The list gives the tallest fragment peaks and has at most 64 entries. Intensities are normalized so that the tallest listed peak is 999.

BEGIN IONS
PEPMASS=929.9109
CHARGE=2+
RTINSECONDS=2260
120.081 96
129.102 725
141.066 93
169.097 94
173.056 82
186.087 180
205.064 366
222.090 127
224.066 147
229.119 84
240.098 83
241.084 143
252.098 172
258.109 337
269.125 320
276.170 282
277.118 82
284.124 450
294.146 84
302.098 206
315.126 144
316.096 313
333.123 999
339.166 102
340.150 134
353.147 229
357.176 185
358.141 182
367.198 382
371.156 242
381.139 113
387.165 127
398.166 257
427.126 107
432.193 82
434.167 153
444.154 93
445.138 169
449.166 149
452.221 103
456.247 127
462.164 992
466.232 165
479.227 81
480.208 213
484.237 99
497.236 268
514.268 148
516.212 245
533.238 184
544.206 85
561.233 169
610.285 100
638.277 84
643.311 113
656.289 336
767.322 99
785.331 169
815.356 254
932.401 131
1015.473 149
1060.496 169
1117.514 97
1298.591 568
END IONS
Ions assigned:
333.123 b(3)
462.164 b(4)
1298.591 y(12)
284.124 internal-PAD
367.198 y(3)
205.064 b(2)
269.125 b(3)-CH4SO
316.096 b(3)-NH3
497.236 y(4)-NH3
398.166 b(4)-CH4SO
815.356 y(7)
371.156 internal-PADS
302.098 internal-GDE
357.176 internal-QEV
533.238 a(5)
445.138 b(4)-NH3
561.233 b(5)
434.167 a(4)
449.166 internal-GDEF
1015.473 y(9)
514.268 y(4)
643.311 y(5)
339.166 internal-QEV-H2O
484.237 internal-PADSI
120.081 F immonium
444.154 b(4)-H2O
141.066 b(2)-CH4SO
544.206 b(5)-NH3
Proposed sequence: M[+15.9949]GQEVPADSIGDEFKGY
Match confidence: very high
Other candidates: none close
Mass error: -1.0 ppm
Share of listed intensity explained: 56%
Bonds covered: 9 of 16
Measured neutral mass: 1857.807 Da

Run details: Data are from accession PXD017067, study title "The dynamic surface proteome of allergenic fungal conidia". The sample: organism: Alternaria alternata; material: resting conidia. Proteins were proteolysed with trypsin. Instrument = Q Exactive.